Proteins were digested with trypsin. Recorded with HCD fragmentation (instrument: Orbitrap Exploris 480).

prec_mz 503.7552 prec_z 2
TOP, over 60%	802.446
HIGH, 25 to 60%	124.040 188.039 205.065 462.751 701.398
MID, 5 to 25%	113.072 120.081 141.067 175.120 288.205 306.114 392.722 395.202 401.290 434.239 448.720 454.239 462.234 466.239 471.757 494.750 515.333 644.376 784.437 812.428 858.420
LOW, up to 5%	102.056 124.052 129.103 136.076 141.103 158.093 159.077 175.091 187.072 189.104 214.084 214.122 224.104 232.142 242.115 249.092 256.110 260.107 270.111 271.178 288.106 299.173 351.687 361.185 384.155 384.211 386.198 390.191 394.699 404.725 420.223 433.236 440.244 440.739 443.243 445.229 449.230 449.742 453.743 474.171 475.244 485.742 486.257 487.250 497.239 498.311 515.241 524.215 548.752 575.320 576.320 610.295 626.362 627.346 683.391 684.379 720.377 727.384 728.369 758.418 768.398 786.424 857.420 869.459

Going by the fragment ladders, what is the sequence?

The precursor has m/z 503.7552 and charge 2+, which gives a neutral mass of 1005.496 Da.

Series: y; read from: C-terminus; start: water plus a proton (19.018):
y1 175.120: +156.102 = R
y2 288.205: +113.085 = L/I
y3 401.290: +113.085 = L/I
y4 515.333: +114.043 = N
y5 644.376: +129.043 = E
y6 701.398: +57.022 = G
y7 802.446: +101.048 = T
From the final y ion to the full peptide (MH+): 204.06 = a gap consistent with C + T, or G + M(+15.99)

The b ladder begins at 1.007 (a proton) and is read from the N-terminus:
b2 205.065: +204.058 = a gap consistent with C + T, or G + M(+15.99)
b3 306.114: +101.049 = T

The steps fix [204.058]TGENLLR, where a mass stands for residues that they leave open. Mass does not tell L from I, so L stands for either.

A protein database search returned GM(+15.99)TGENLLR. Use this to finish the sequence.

204.058: GM(+15.99), 204.057 by calculation
Peptide mass: 1005.491 Da (calculated).

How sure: almost certain
Peak annotations: 102.056 immonium E, 141.067 b2-CH4SO, 158.093 y1-NH3, 159.077 int. TG, 175.120 y1, 187.072 int. GE, 205.065 b2, 242.115 b3-CH4SO, 249.092 int. M(+15.99)T, 271.178 y2-NH3, 288.106 b3-H2O, 288.205 y2, 306.114 b3, 392.722 y7-H2O^2, 401.290 y3, 443.243 y8-CH4SO^2, 466.239 y8-H2O^2, 471.757 prec-CH4SO^2, 474.171 b5-H2O, 475.244 y8^2, 494.750 prec-H2O^2, 498.311 y4-NH3, 515.333 y4, 626.362 y5-H2O, 627.346 y5-NH3, 644.376 y5, 683.391 y6-H2O, 701.398 y6, 768.398 b8-CH4SO, 784.437 y7-H2O, 802.446 y7